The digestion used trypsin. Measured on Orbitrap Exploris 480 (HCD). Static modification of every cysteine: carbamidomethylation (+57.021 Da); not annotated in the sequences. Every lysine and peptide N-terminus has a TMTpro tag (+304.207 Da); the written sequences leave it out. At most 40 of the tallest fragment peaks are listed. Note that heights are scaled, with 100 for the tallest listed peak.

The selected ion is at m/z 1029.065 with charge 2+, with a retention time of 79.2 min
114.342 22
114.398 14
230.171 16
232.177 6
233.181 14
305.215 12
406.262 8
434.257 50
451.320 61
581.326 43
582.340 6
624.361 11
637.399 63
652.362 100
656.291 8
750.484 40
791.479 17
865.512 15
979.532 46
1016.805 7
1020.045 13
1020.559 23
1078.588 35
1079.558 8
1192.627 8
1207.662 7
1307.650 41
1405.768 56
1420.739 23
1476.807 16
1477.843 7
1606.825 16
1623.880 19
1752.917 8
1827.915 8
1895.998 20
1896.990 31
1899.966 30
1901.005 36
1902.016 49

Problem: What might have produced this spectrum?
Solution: EFAPTEVNDIWK 0.99

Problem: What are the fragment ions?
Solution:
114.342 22 ?
114.398 14 ?
230.171 16 ?
232.177 6 ?
233.181 14 ?
305.215 12 cleaved tag
406.262 8 a1
434.257 50 b1
451.320 61 y1
581.326 43 b2
582.340 6 ?
624.361 11 a3
637.399 63 y2
652.362 100 b3
656.291 8 int PTEVND
750.484 40 y3
791.479 17 ?
865.512 15 y4
979.532 46 ?
1016.805 7 ?
1020.045 13 precursor-H2O²⁺
1020.559 23 precursor-NH3²⁺
1078.588 35 b7
1079.558 8 ?
1192.627 8 b8
1207.662 7 y7
1307.650 41 b9
1405.768 56 y9
1420.739 23 b10
1476.807 16 y10
1477.843 7 ?
1606.825 16 b11
1623.880 19 y11
1752.917 8 ?
1827.915 8 ?
1895.998 20 ?
1896.990 31 ?
1899.966 30 ?
1901.005 36 ?
1902.016 49 ?

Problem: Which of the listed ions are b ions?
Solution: b1, b2, b3, b7, b8, b9, b10 and b11.

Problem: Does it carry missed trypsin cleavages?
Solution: No, none.

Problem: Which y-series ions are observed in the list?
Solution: y1, y2, y3, y4, y7, y9, y10 and y11.